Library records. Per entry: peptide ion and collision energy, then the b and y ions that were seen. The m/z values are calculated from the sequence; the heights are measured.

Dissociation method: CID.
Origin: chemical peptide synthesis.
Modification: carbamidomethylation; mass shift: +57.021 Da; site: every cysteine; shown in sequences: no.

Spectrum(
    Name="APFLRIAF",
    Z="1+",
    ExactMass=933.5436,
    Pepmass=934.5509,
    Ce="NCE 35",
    m_z=np.array([316.166, 350.207, 429.250, 506.309, 585.351, 619.393, 698.435, 766.461, 769.472, 863.514]),
    intensity=np.array([10, 1, 14, 6, 100, 23, 30, 28, 80, 8]),
    annotation=["b3", "y3", "b4", "y4", "b5", "y5", "b6", "y6", "b7", "y7"]
)

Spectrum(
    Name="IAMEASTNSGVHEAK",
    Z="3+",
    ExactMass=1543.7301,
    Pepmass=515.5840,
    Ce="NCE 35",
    m_z=np.array([185.128, 218.150, 421.212, 445.212, 471.736, 484.251, 550.770, 615.291, 640.341, 664.301, 680.812, 699.820, 716.330]),
    intensity=np.array([6, 1, 1, 3, 2, 2, 15, 18, 1, 2, 100, 1, 29]),
    annotation=["b2", "y2", "y8(2+)", "b4", "y9(2+)", "y4", "y11(2+)", "y12(2+)", "y6", "b13(2+)", "y13(2+)", "b14(2+)", "y14(2+)"]
)

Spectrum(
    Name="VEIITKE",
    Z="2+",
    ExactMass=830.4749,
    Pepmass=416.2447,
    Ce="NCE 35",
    m_z=np.array([148.060, 229.118, 276.155, 302.189, 342.202, 377.203, 455.286, 490.287, 556.334, 603.371, 684.429, 732.414]),
    intensity=np.array([13, 60, 3, 4, 22, 13, 7, 31, 7, 100, 22, 5]),
    annotation=["y1", "b2", "y2", "y5(2+)", "b3", "y3", "b4", "y4", "b5", "y5", "b6", "y6"]
)

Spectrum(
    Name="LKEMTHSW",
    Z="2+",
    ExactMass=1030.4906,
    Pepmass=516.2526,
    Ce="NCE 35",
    m_z=np.array([205.097, 242.186, 292.129, 370.692, 371.229, 395.663, 414.208, 429.188, 459.711, 502.269, 530.236, 603.317, 661.276, 740.376, 790.319, 827.408, 918.414]),
    intensity=np.array([11, 19, 19, 4, 13, 1, 15, 11, 33, 11, 9, 5, 24, 27, 100, 19, 5]),
    annotation=["y1", "b2", "y2", "b6(2+)", "b3", "y6(2+)", "b7(2+)", "y3", "y7(2+)", "b4", "y4", "b5", "y5", "b6", "y6", "b7", "y7"]
)

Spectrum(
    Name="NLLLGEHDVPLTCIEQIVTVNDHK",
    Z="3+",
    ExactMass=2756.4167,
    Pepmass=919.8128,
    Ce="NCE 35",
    m_z=np.array([284.172, 306.659, 341.218, 389.216, 399.199, 406.717, 446.730, 454.302, 463.259, 496.264, 511.324, 513.242, 527.288, 544.790, 591.809, 601.332, 612.310, 640.366, 648.351, 651.856, 713.358, 728.367, 731.872, 777.425, 778.891, 788.414, 812.426, 835.433, 852.935, 883.959, 892.452, 925.510, 933.493, 991.007, 991.521, 1023.040, 1053.569, 1059.536, 1073.564, 1088.573, 1123.099, 1124.057, 1152.568, 1180.120, 1182.611, 1201.658, 1209.110, 1237.633, 1265.652, 1295.695, 1302.705, 1306.163, 1455.726, 1462.736, 1575.820, 1704.863, 1766.911, 1832.921]),
    intensity=np.array([7, 1, 14, 1, 5, 2, 4, 5, 2, 9, 3, 22, 10, 4, 3, 9, 18, 5, 5, 9, 50, 8, 23, 8, 10, 12, 84, 12, 34, 24, 24, 7, 4, 8, 100, 7, 35, 22, 11, 5, 12, 9, 47, 4, 33, 57, 15, 3, 14, 11, 15, 16, 5, 9, 9, 6, 5, 2]),
    annotation=["y2", "y5(2+)", "b3", "b7(2+)", "y3", "y7(2+)", "b8(2+)", "b4", "y8(2+)", "b9(2+)", "b5", "y4", "y9(2+)", "b10(2+)", "y10(2+)", "b11(2+)", "y5", "b6", "y11(2+)", "b12(2+)", "y6", "y12(2+)", "b13(2+)", "b7", "y13(2+)", "b14(2+)", "y7", "y14(2+)", "b15(2+)", "y15(2+)", "b8", "y8", "y16(2+)", "y17(2+)", "b9", "b18(2+)", "y9", "y18(2+)", "b19(2+)", "b10", "b20(2+)", "y19(2+)", "y20(2+)", "b21(2+)", "y10", "b11", "y21(2+)", "b22(2+)", "y22(2+)", "y11", "b12", "b23(2+)", "y12", "b13", "b14", "b15", "y15", "b16"]
)

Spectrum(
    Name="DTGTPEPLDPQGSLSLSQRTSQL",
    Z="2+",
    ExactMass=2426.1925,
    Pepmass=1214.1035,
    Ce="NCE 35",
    m_z=np.array([601.246, 604.341, 732.400, 751.402, 808.916, 811.383, 819.432, 913.984, 926.410, 932.516, 990.487, 1019.548, 1023.463, 1027.032, 1041.011, 1077.556, 1084.527, 1106.066, 1132.632, 1148.556, 1151.521, 1156.590, 1219.664, 1276.686, 1295.575, 1404.744, 1408.659, 1495.691, 1501.797, 1608.775, 1616.824, 1695.807, 1823.866, 1826.961, 1979.967]),
    intensity=np.array([5, 4, 6, 5, 2, 7, 32, 40, 24, 9, 1, 24, 2, 100, 3, 10, 4, 22, 6, 23, 6, 7, 3, 14, 2, 1, 6, 3, 100, 8, 19, 3, 1, 24, 2]),
    annotation=["b6", "y5", "y6", "y14(2+)", "y15(2+)", "b8", "y7", "y17(2+)", "b9", "y8", "b19(2+)", "y9", "b10", "y19(2+)", "b20(2+)", "y20(2+)", "b21(2+)", "y21(2+)", "y10", "b22(2+)", "b11", "y22(2+)", "y11", "y12", "b13", "y13", "b14", "b15", "y14", "b16", "y15", "b17", "b18", "y17", "b19"]
)

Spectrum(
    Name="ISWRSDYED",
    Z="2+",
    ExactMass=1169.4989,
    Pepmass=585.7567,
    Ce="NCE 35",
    m_z=np.array([201.123, 263.087, 373.185, 387.203, 392.659, 426.151, 454.717, 485.699, 519.238, 529.215, 541.178, 543.304, 628.210, 630.336, 745.363, 784.311, 908.426, 970.390, 1037.469, 1057.422]),
    intensity=np.array([5, 7, 5, 1, 2, 13, 16, 11, 100, 56, 5, 11, 5, 5, 22, 9, 49, 30, 20, 12]),
    annotation=["b2", "y2", "b6(2+)", "b3", "y6(2+)", "y3", "b7(2+)", "y7(2+)", "b8(2+)", "y8(2+)", "y4", "b4", "y5", "b5", "b6", "y6", "b7", "y7", "b8", "y8"]
)

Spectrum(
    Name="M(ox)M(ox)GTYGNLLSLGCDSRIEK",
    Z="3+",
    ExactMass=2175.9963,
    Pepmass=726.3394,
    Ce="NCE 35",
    m_z=np.array([276.155, 295.078, 316.690, 389.239, 453.147, 454.219, 482.729, 539.271, 545.341, 582.788, 616.211, 632.373, 639.330, 673.232, 695.872, 747.400, 752.893, 781.404, 787.275, 862.935, 894.889, 900.359, 907.430, 913.459, 941.970, 951.431, 964.452, 1013.443, 1015.953, 1077.536, 1100.475, 1164.568]),
    intensity=np.array([1, 5, 2, 1, 4, 2, 4, 4, 2, 9, 2, 5, 8, 4, 12, 2, 3, 39, 3, 38, 4, 4, 4, 19, 100, 5, 10, 2, 14, 2, 1, 4]),
    annotation=["y2", "b2", "y5(2+)", "y3", "b4", "y7(2+)", "y8(2+)", "y9(2+)", "y4", "y10(2+)", "b5", "y5", "y11(2+)", "b6", "y12(2+)", "y6", "y13(2+)", "y14(2+)", "b7", "y15(2+)", "b16(2+)", "b8", "y7", "y16(2+)", "y17(2+)", "b17(2+)", "y8", "b9", "b18(2+)", "y9", "b10", "y10"]
)

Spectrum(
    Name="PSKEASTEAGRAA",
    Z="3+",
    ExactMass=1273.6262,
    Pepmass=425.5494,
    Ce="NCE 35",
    m_z=np.array([161.092, 185.092, 223.130, 257.137, 300.653, 313.187, 338.175, 351.177, 374.215, 381.691, 415.698, 417.209, 442.230, 445.252, 451.217, 513.267, 545.778, 557.778, 574.294, 589.294, 593.297, 600.299, 675.342, 701.346]),
    intensity=np.array([2, 2, 4, 2, 4, 6, 8, 6, 57, 4, 24, 2, 10, 100, 18, 8, 14, 4, 37, 51, 8, 10, 6, 4]),
    annotation=["y2", "b2", "y5(2+)", "b5(2+)", "b6(2+)", "b3", "y7(2+)", "b7(2+)", "y4", "y8(2+)", "b8(2+)", "y9(2+)", "b4", "y5", "b9(2+)", "b5", "y11(2+)", "b11(2+)", "y6", "y12(2+)", "b12(2+)", "b6", "y7", "b7"]
)

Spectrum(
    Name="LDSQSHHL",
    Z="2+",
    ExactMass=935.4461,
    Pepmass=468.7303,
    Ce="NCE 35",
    m_z=np.array([229.118, 269.161, 316.150, 354.675, 403.183, 406.220, 412.188, 444.209, 493.252, 621.310, 668.300, 708.342, 805.359, 823.369]),
    intensity=np.array([22, 12, 4, 100, 32, 8, 74, 4, 26, 8, 6, 50, 6, 12]),
    annotation=["b2", "y2", "b3", "y6(2+)", "b7(2+)", "y3", "y7(2+)", "b4", "y4", "y5", "b6", "y6", "b7", "y7"]
)

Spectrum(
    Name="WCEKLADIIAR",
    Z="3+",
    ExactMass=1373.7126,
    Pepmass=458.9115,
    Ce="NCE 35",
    m_z=np.array([175.119, 180.124, 236.666, 246.156, 294.179, 329.698, 347.117, 359.240, 386.240, 394.692, 450.287, 452.205, 472.324, 476.160, 508.747, 514.809, 565.289, 587.351, 594.824, 600.808, 604.255, 658.388, 717.339, 771.472, 788.376, 903.403, 1016.487]),
    intensity=np.array([9, 4, 7, 36, 6, 12, 14, 100, 14, 15, 12, 27, 32, 2, 19, 63, 4, 59, 51, 3, 11, 14, 11, 11, 5, 6, 4]),
    annotation=["y1", "y3(2+)", "y4(2+)", "y2", "y5(2+)", "y6(2+)", "b2", "y3", "y7(2+)", "b6(2+)", "y8(2+)", "b7(2+)", "y4", "b3", "b8(2+)", "y9(2+)", "b9(2+)", "y5", "y10(2+)", "b10(2+)", "b4", "y6", "b5", "y7", "b6", "b7", "b8"]
)

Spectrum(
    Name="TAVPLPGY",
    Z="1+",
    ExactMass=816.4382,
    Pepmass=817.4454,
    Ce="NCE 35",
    m_z=np.array([336.155, 369.213, 482.297, 546.292, 636.372, 645.361]),
    intensity=np.array([60, 1, 24, 100, 3, 7]),
    annotation=["y3", "b4", "b5", "y5", "b7", "y6"]
)

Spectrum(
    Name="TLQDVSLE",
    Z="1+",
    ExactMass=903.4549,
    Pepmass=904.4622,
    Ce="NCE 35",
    m_z=np.array([343.198, 348.177, 447.245, 458.225, 557.293, 562.272, 644.325, 690.330, 757.409]),
    intensity=np.array([17, 2, 5, 18, 82, 8, 55, 29, 100]),
    annotation=["b3", "y3", "y4", "b4", "b5", "y5", "b6", "y6", "b7"]
)